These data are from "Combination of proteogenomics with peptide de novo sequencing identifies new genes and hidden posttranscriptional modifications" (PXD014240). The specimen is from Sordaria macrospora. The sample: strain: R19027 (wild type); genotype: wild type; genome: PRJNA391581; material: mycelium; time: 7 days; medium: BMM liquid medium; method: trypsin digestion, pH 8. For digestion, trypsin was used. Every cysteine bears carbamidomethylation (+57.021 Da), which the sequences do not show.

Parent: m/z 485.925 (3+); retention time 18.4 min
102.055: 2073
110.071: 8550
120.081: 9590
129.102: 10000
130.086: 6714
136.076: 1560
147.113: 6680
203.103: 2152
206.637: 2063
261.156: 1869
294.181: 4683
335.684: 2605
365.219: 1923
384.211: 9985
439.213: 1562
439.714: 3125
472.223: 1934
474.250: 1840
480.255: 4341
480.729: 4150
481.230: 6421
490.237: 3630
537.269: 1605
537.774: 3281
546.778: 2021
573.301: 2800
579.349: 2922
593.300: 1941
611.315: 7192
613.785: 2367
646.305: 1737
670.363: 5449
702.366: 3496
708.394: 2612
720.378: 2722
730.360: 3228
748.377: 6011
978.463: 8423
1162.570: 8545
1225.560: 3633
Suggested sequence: EVRPEHETLAFK
Estimated probability: 99%
Molecular formula: C65H102N18O20; Theoretical neutral mass: 1454.7518 Da; Explained intensity: 58%; Cleavages seen: 7 of 11; From protein: UDP-glucose:glycoprotein glucosyltransferase (SMACR_03536, A0A8S9A3Y6); Neutral mass: 1454.753 Da; Order not shown by the fragments: E1-E5
Peak labels: 129.102 [y1-H2O], 120.081 [immonium F], 110.071 [immonium H], 978.463 [b8], 611.315 [b5], 130.086 [y1-NH3], 147.113 [y1], 748.377 [b6], 294.181 [y2], 480.255 [p-NH3^3], 480.729 [b8-H2O^2], 730.360 [b6-H2O], 579.349 [y5], 720.378 [a6], 708.394 [y6], 102.055 [a1], 593.300 [b5-H2O], 365.219 [y3], 537.269 [b9-H2O^2], 439.213 [b7^2]